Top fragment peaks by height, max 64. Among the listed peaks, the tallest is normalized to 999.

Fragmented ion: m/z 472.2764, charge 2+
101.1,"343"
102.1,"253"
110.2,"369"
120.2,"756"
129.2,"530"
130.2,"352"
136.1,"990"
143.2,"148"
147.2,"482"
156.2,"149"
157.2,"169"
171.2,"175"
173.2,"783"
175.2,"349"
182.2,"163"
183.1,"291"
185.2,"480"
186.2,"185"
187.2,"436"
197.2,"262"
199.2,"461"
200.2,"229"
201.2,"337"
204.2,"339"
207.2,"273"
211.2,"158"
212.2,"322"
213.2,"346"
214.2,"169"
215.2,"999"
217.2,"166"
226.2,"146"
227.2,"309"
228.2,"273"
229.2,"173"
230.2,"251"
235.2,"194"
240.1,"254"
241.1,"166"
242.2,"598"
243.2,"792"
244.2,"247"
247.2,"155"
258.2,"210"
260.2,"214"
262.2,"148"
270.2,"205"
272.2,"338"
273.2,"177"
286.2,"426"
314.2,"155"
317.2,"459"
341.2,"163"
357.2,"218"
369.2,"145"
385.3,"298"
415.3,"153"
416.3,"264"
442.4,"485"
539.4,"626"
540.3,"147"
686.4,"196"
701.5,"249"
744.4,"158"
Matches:
#1 LEADVVLGK (near certain)
PTMs: none
Bonds covered: 6 of 8
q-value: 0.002
Protein: Protein FAM151B isoform X1 (LOC725548, A0A7M7L1B9)
Protein positions: 66-74
Taxon: Apis mellifera
Observed mass: 942.538 Da
Residues the ladder does not order: L1-E2, D4-V5
What each peak is:
129.2: y(1)-H2O
147.2: y(1)
204.2: y(2)
215.2: a(2)
243.2: b(2)
286.2: a(3)
314.2: b(3)
317.2: y(3)
416.3: y(4)
701.5: y(7)

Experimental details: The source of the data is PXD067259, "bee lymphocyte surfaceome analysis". The biological source of the sample is Apis mellifera. Experimental condition: material: hemocytes; extract: cell-surface tryptic shaving peptides. Digestion was done with trypsin. The instrument was Orbitrap Exploris 240, and the fragmentation method was HCD. Fragment m/z values are accurate only to about 0.5.